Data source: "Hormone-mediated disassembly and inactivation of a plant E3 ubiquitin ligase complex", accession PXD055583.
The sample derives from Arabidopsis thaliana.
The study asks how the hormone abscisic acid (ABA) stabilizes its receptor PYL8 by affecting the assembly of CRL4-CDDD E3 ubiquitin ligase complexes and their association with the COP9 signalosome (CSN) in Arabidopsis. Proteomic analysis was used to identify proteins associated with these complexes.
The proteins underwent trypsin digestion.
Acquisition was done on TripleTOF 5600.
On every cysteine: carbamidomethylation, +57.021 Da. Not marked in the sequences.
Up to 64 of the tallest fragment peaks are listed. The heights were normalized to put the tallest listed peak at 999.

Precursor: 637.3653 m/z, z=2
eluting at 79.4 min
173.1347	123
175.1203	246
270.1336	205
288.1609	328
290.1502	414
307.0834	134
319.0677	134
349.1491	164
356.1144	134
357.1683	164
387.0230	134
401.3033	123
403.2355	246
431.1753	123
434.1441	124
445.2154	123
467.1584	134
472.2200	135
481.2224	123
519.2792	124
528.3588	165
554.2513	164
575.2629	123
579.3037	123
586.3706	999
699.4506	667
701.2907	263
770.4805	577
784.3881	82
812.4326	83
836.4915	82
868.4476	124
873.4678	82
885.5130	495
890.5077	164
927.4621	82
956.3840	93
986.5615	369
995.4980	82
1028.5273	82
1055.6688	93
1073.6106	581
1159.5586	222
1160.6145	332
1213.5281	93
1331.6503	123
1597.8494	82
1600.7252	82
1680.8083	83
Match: LSSTDALGQILR (very high, 99%)
Theoretical neutral mass: 1272.7038 Da
Precursor error: +9.6 ppm
Share of listed intensity explained: 47%
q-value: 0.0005
Neutral mass: 1272.716 Da
What each peak is:
175.1203 y1
586.3706 y5
699.4506 y6
770.4805 y7
885.5130 y8
986.5615 y9
1073.6106 y10
1160.6145 y11
288.1609 b3
575.2629 b6